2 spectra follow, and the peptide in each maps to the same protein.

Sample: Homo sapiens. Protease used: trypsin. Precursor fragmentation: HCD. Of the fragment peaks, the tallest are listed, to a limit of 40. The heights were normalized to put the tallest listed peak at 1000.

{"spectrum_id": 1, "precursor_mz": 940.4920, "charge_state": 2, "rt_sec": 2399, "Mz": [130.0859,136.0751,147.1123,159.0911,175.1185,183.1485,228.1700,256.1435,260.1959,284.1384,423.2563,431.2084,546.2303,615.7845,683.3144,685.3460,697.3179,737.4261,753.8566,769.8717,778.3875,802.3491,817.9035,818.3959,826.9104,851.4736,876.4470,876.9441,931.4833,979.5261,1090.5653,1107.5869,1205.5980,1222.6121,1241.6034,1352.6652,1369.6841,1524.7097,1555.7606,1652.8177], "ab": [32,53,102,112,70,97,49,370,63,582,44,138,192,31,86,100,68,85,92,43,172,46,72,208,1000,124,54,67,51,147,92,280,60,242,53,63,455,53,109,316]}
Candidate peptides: {"KVPWFDQQNGRTYLK": "firm"}
Peaks accounted for: 826.9104 [y13^2]; 284.1384 [PW internal]; 1369.6841 [y11]; 256.1435 [PW-CO internal]; 1652.8177 [y13]; 1107.5869 [y9]; 1222.6121 [y10]; 818.3959 [y13-NH3^2]; 546.2303 [PWFD internal]; 778.3875 [y12^2]; 979.5261 [y8]; 431.2084 [PWF internal]; 851.4736 [y7]; 159.0911 [imm. W]; 1555.7606 [y12]; 147.1123 [y1]; 685.3460 [y11^2]; 1090.5653 [y9-NH3]; 737.4261 [y6]; 817.9035 [y13-H2O^2]; 876.9441 [y14^2 iso1]; 260.1959 [y2]; 1352.6652 [y11-NH3]; 1205.5980 [y10-NH3]; 876.4470 [y14^2]; 136.0751 [imm. Y]; 931.4833 [p-H2O^2]; 228.1700 [b2]; 802.3491 [PWFDQQ internal]; 423.2563 [y3]; 769.8717 [y12-NH3^2]; 130.0859 [y1-NH3]

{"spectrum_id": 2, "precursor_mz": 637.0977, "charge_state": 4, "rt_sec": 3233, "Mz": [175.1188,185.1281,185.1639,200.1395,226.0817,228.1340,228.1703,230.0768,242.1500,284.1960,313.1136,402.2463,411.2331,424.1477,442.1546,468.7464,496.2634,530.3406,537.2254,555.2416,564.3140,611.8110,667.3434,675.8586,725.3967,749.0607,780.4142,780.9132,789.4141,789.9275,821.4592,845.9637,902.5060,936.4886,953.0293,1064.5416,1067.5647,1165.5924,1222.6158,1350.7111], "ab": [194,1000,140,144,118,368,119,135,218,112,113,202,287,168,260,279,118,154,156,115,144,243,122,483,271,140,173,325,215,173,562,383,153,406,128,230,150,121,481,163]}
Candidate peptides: {"ALVQNDTLLQVKGTGAN(deam)GSFKLNR": "firm"}
Peaks accounted for: 185.1281 [b2]; 821.4592 [y7]; 675.8586 [y13^2]; 1222.6158 [y12]; 936.4886 [y8]; 845.9637 [y16^2]; 228.1340 [VQ internal]; 780.9132 [y15-NH3^2]; 411.2331 [y7^2]; 468.7464 [y8^2]; 725.3967 [y14^2]; 611.8110 [y12^2]; 1064.5416 [y10]; 242.1500 [LQ internal]; 789.4141 [y15^2]; 402.2463 [y3]; 175.1188 [y1]; 780.4142 [y15-H2O^2]; 1350.7111 [y13]; 530.3406 [y4]; 902.5060 [y17^2]; 1067.5647 [y20^2]; 564.3140 [y16^3]; 200.1395 [VQ-CO internal]; 230.0768 [ND internal]; 953.0293 [y18^2]; 667.3434 [y13-NH3^2]; 1165.5924 [y11]; 228.1703 [VK internal]; 284.1960 [b3]

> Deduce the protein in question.
Histone H1.10 (H1-10, Q92522).

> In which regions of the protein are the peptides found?
KVPWFDQQNGRTYLK (76-90), ALVQNDTLLQVKGTGANGSFKLNR (95-118).

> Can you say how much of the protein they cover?
18% of the protein: 39 of 213 residues.